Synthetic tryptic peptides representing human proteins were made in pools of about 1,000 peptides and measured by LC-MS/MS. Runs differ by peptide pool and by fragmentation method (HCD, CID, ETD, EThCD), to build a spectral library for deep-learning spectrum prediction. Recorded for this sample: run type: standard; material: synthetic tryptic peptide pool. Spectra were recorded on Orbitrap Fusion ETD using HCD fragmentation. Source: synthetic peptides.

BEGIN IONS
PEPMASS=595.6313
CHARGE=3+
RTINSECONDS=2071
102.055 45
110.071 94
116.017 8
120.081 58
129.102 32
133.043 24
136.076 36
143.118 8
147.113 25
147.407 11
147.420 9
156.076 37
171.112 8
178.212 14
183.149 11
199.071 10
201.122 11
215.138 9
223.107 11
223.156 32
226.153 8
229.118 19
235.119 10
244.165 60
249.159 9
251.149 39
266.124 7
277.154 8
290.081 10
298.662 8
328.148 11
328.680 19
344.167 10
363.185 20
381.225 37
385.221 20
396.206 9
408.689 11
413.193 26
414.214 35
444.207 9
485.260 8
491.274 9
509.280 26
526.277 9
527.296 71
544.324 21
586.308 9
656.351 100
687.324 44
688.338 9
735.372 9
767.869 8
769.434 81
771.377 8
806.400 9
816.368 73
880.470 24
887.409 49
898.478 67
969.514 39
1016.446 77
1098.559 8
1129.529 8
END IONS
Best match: HIYIC[Carbamidomethyl]EAELFQHPK
Confidence: firm
Mods: carbamidomethylation on C5
Precursor mass error: +0.3 ppm
Explained intensity: 84%
Observed mass: 1783.872 Da
Cleavage: one end was not made by the enzyme
Peak annotations:
E immonium 102.055
H immonium 110.071
F immonium 120.081
y1-H2O+ 129.102
C(cam) immonium 133.043
Y immonium 136.076
y1+ 147.113
a2+ 223.156
y2-H2O+ 226.153
int. HP 235.119
y2+ 244.165
int. IY-CO 249.159
b2+ 251.149
int. QH 266.124
int. IY 277.154
int. C[Carbamidomethyl]E 290.081
y5++ 328.680
b5++ 344.167
y3+ 381.225
y6++ 385.221
b3-H2O+ 396.206
b6++ 408.689
int. FQH 413.193
b3+ 414.214
b7++ 444.207
y8++ 485.260
y4-H2O+ 491.274
y4+ 509.280
int. LFQH 526.277
b4+ 527.296
y5+ 656.351
b5+ 687.324
b5+ iso1 688.338
y12++ 767.869
y6+ 769.434
b6+ 816.368
y7-H2O+ 880.470
b7+ 887.409
y7+ 898.478
y8+ 969.514
b8+ 1016.446
y9+ 1098.559
b9+ 1129.529